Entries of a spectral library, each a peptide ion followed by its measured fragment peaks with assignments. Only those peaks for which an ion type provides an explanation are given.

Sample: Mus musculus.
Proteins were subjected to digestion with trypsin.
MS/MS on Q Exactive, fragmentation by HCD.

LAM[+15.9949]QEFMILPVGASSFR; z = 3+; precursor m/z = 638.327
-----
<169.1333, 195> PV-CO internal
<175.1189, 53> y1
<197.1280, 88> PV internal
<254.1496, 40> PVG internal
<276.1004, 35> M[+15.9949]Q internal
<405.1421, 21> M[+15.9949]QE internal
<410.7184, 236> y8(2+)
<460.2201, 23> b4
<467.2599, 34> y9(2+)
<476.1815, 25> AM[+15.9949]QE internal
<496.2508, 61> y4
<552.2111, 27> M[+15.9949]QEF internal
<567.2888, 58> y5
<589.2648, 54> b5
<624.3092, 513> y6
<672.3353, 33> b6-CH4SO
<719.3088, 20> b6-NH3
<723.3766, 191> y7
<736.3329, 139> b6
<802.4219, 35> y8-H2O
<820.4298, 999> y8
<839.3772, 20> a7
<850.3473, 40> b7-NH3
<867.3731, 233> b7
<916.4632, 27> b8-CH4SO
<933.5116, 66> y9
<980.4574, 115> b8
-----
Est. probability: 0.99

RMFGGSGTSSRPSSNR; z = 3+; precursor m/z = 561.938
-----
<157.1080, 106> y1-H2O
<175.1188, 207> y1
<280.6420, 103> y5(2+)
<463.2271, 60> y4
<543.2514, 57> y5-NH3
<549.2631, 83> b5
<555.9308, 281> parent-H2O(3+)
<556.2627, 999> parent-NH3(3+)
<560.2785, 606> y5
<625.2963, 106> y13(2+)
<636.2921, 71> b6
<693.3165, 112> b7
<698.8298, 214> y14(2+)
<755.3444, 210> b15(2+)
<764.3524, 419> y15(2+)
<786.3837, 74> y7-NH3
<794.3591, 85> b8
<873.4178, 80> y8-NH3
-----
Est. probability: 0.99

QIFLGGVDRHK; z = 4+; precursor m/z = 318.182
-----
<110.0714, 69> imm(H)
<112.0869, 41> imm(R-NH3)
<120.0808, 999> imm(F)
<129.1021, 345> y1-H2O
<130.0862, 174> y1-NH3
<147.1125, 210> y1
<214.1545, 177> a2
<221.1278, 61> y8(4+)
<224.1388, 61> b2-H2O
<242.1491, 188> b2
<269.1484, 38> y4-H2O(2+)
<272.1349, 96> DR internal
<347.1920, 57> y6-H2O(2+)
<356.1975, 71> y6(2+)
<371.2065, 103> b3-H2O
<372.1873, 39> b3-NH3
<375.7030, 156> y7-H2O(2+)
<384.7084, 156> y7(2+)
<389.2175, 137> b3
<440.2694, 36> y3
<537.2903, 40> y4-H2O
<555.3003, 71> y4
-----
Est. probability: 0.99